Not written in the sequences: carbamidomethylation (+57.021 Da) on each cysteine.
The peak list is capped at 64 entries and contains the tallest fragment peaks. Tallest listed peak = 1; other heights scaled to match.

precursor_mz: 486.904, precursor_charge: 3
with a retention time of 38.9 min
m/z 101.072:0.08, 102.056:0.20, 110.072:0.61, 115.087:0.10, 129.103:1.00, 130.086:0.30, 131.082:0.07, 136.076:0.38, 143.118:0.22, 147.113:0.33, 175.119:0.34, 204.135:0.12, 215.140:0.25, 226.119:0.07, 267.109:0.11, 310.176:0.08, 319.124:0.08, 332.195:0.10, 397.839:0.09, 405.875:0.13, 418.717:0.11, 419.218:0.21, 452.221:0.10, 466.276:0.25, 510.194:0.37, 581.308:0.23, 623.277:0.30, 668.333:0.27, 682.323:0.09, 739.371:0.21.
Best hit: NEHELPASDKYR - 99%
Modifications: none; Chemical formula: C62H95N19O22; Calculated mass: 1457.6899 Da; Share of listed intensity explained: 52%; Species: Homo sapiens; Order taken from the database: N1-E2, H3-E4, K10-Y11
Interpreted peaks:
m/z 101.072:0.08 (unknown), 102.056:0.20 (immonium E), 110.072:0.61 (immonium H), 115.087:0.10 (unknown), 129.103:1.00 (unknown), 130.086:0.30 (unknown), 131.082:0.07 (unknown), 136.076:0.38 (immonium Y), 143.118:0.22 (unknown), 147.113:0.33 (unknown), 175.119:0.34 (y1), 204.135:0.12 (unknown), 215.140:0.25 (unknown), 226.119:0.07 (unknown), 267.109:0.11 (EH internal), 310.176:0.08 (unknown), 319.124:0.08 (unknown), 332.195:0.10 (unknown), 397.839:0.09 (unknown), 405.875:0.13 (y10^3), 418.717:0.11 (y7^2), 419.218:0.21 (unknown), 452.221:0.10 (unknown), 466.276:0.25 (y3), 510.194:0.37 (b4), 581.308:0.23 (y4), 623.277:0.30 (b5), 668.333:0.27 (y5), 682.323:0.09 (unknown), 739.371:0.21 (y6).

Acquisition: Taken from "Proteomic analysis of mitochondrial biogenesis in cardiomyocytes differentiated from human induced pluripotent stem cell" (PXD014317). Organisms in this study: Homo sapiens and Mus musculus. The sample was digested using trypsin. What were the spectra measured on? Q Exactive.